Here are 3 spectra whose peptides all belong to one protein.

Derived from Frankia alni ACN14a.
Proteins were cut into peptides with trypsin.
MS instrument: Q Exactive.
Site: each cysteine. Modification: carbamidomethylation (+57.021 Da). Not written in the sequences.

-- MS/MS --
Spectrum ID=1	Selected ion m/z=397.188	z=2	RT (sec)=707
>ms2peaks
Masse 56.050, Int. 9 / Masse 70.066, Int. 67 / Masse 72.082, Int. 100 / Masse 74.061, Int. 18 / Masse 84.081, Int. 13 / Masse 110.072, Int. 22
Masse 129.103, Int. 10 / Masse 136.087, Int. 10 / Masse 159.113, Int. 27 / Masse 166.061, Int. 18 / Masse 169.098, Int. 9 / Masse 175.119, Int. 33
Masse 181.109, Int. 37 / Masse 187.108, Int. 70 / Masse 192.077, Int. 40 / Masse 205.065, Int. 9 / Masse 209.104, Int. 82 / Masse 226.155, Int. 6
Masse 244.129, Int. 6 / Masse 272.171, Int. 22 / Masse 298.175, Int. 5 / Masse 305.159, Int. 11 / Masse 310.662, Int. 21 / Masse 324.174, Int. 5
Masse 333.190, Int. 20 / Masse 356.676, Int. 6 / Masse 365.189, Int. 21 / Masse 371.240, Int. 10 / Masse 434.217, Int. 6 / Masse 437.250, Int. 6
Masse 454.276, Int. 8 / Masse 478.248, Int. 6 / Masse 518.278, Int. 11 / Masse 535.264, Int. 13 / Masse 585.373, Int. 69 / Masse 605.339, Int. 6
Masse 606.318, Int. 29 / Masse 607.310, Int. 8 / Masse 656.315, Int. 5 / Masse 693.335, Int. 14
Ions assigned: y1+ 175.119 | y2+ 272.171 | y3+ 371.240 | y4+ 518.278 | b2+ 205.065 | y4-CH4SO+ 454.276 | precursor-CH4SO++ 365.189 | immonium P 70.066 | immonium V 72.082
Top hit: M[Oxidation]GAM[Oxidation]VPR
Posterior probability: 0.99

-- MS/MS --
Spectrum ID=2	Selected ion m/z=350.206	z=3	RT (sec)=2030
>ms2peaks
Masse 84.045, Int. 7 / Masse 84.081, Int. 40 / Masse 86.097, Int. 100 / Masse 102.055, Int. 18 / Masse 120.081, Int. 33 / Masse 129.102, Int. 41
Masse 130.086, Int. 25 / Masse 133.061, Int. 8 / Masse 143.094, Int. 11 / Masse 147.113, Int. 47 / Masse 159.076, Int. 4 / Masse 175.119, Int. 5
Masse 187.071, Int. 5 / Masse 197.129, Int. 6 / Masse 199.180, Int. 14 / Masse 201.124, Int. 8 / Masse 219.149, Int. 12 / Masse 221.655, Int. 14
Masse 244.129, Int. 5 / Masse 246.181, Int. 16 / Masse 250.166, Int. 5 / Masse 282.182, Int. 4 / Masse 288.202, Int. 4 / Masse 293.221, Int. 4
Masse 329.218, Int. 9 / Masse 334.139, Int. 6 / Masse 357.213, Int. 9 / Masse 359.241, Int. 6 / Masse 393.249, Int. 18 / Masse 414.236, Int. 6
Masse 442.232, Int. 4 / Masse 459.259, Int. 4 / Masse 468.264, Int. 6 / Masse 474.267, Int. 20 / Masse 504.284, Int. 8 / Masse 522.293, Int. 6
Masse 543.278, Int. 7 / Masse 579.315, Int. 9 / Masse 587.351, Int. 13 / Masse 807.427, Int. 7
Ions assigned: y1+ 147.113 | y2+ 246.181 | y3+ 393.249 | y3++ 197.129 | y4+ 522.293 | y5+ 579.315 | y7+ 807.427 | y8++ 468.264 | b3+ 357.213 | y1-H2O+ 129.102 | y1-NH3+ 130.086 | y4-H2O+ 504.284 | y8-H2O++ 459.259 | a3+ 329.218 | int(GE-CO) 159.076 | int(GE) 187.071 | int(KD) 244.129 | int(GEF) 334.139 | int(KDLG) 414.236 | immonium E-H2O 84.045 | immonium K-NH3 84.081 | immonium L/I 86.097 | immonium E 102.055 | immonium F 120.081
Top hit: LKDLGEFVK
Posterior probability: 0.99

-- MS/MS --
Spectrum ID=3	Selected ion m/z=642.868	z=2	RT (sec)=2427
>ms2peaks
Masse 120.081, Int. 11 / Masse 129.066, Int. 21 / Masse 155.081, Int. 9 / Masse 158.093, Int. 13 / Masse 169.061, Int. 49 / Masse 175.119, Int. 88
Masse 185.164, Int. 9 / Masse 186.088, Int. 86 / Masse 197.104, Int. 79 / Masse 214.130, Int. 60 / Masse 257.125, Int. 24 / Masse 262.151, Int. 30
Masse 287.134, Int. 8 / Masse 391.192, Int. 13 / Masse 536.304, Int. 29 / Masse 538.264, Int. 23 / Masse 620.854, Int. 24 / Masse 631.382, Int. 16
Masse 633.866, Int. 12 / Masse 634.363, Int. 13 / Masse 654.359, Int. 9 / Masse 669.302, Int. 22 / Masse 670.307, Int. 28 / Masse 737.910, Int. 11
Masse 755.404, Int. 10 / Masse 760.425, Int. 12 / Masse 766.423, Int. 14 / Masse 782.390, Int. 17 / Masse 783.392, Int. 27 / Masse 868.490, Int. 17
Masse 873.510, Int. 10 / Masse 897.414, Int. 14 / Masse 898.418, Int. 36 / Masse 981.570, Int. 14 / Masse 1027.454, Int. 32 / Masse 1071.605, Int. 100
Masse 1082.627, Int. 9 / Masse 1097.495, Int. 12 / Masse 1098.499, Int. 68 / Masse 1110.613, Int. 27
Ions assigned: y1+ 175.119 | y5+ 631.382 | y6+ 760.425 | y7+ 873.510 | y9+ 1071.605 | y9++ 536.304 | b2+ 214.130 | b6+ 654.359 | b7+ 755.404 | b8+ 868.490 | b9+ 981.570 | b10+ 1110.613 | y1-NH3+ 158.093 | y2-NH3+ 287.134 | b2-NH3+ 197.104 | a10+ 1082.627 | precursor-H2O++ 633.866 | precursor-NH3++ 634.363
Top hit: GRPTLETILER
Posterior probability: 0.99
Probably co-isolated: GQAEDLMFESR [z=2] - b2+ 186.088 | b3+ 257.125 | y2+ 262.151 | y3+ 391.192 | y4+ 538.264 | y5+ 669.302 | y6+ 782.390 | y7+ 897.414 | y9+ 1097.495

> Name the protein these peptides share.
Translation initiation factor IF-2 (infB, Q0RDS4).

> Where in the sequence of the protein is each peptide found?
LKDLGEFVK (25-33), MGAMVPR (414-420), GRPTLETILER (801-811).

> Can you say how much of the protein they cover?
27 of 1021 residues, which is 3%.